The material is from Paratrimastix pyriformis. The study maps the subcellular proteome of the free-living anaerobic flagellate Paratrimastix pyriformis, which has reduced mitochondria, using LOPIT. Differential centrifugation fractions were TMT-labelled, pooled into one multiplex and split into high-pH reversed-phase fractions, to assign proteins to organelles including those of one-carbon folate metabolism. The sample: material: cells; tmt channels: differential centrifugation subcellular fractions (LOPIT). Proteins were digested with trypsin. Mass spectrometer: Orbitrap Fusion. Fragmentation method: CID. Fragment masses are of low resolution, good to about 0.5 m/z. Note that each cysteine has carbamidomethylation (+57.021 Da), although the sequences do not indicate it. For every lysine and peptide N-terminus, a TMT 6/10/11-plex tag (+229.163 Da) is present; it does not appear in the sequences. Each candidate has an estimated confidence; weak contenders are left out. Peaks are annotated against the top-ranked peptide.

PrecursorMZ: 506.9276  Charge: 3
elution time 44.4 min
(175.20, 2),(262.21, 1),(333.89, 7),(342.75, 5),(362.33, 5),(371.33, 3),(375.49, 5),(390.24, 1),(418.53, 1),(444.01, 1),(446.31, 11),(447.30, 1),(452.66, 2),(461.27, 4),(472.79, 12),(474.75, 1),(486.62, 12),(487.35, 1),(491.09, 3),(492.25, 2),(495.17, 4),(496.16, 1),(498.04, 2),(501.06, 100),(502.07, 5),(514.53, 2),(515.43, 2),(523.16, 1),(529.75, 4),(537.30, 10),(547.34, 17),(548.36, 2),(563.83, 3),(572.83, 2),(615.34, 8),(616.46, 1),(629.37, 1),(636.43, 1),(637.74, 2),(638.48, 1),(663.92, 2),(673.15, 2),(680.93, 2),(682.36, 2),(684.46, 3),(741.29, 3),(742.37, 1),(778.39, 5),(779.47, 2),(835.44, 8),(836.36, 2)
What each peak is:
ion	m/z
y6++	342.75
y7++	371.33
y4	446.31
y4 isotope	447.30
b2	461.27
b7++	486.62
precursor-H2O+++	501.06
y10++	529.75
b8++	537.30
y5	547.34
y5 isotope	548.36
b9-H2O++	563.83
b9++	572.83
b4	615.34
b4 isotope	616.46
y6	684.46
y7	741.29
y7 isotope	742.37
b5	778.39
b5 isotope	779.47
b6	835.44
b6 isotope	836.36
Sequence: CAPGYGHTAISR
Assignment confidence: 99%
Molecular formula: C62[13C]4H104N19[15N]O19S
Cleavages seen: 7 of 11
Taxon: Paratrimastix pyriformis
Neutral mass: 1517.761 Da